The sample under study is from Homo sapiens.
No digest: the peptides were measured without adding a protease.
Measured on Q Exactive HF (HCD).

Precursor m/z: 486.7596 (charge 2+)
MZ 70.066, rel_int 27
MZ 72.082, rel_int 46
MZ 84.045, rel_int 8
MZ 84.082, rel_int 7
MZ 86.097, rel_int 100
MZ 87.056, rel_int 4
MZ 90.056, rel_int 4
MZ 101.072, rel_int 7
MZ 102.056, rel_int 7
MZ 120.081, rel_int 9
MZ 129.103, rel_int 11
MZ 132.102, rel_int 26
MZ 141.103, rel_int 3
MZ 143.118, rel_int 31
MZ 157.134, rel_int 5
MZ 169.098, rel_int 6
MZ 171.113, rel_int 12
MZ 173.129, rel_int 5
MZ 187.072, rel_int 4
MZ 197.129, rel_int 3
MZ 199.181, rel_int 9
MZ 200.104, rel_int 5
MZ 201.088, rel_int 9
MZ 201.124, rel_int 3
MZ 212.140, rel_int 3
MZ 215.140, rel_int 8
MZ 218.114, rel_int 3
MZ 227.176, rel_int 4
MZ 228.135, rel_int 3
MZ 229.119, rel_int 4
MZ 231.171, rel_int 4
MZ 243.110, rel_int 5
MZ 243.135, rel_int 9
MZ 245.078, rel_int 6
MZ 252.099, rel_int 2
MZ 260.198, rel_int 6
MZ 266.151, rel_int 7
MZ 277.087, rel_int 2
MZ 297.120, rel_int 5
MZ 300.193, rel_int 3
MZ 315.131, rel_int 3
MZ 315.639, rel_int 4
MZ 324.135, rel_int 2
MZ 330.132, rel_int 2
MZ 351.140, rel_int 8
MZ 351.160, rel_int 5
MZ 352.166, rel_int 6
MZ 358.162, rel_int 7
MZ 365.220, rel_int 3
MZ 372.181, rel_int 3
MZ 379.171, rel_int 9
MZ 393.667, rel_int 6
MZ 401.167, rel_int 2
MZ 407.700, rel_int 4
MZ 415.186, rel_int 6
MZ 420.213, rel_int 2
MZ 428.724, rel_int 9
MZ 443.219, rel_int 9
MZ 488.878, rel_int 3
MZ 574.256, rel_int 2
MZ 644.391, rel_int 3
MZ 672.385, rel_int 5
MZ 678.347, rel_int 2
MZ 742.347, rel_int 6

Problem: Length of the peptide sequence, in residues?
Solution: It has 9 residues.

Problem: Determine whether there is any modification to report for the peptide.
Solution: Yes, this peptide carries oxidation on M3.

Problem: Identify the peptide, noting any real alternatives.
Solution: SLM(ox)EPPAVL (confidence 90%)

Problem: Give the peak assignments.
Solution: imm P at 70.066 | imm V at 72.082 | imm E-H2O at 84.045 | imm L/I at 86.097 | imm E at 102.056 | y1 at 132.102 | int(PA-CO) at 141.103 | int(AV-CO) at 143.118 | int(PA) at 169.098 | int(AV) at 171.113 | a2 at 173.129 | b2 at 201.124 | y2 at 231.171 | int(PPA) at 266.151 | int(M(ox)E) at 277.087 | int(PPAV) at 365.220 | b5 at 574.256 | b7-CH4SO at 678.347 | b7 at 742.347

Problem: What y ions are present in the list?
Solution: y1 and y2.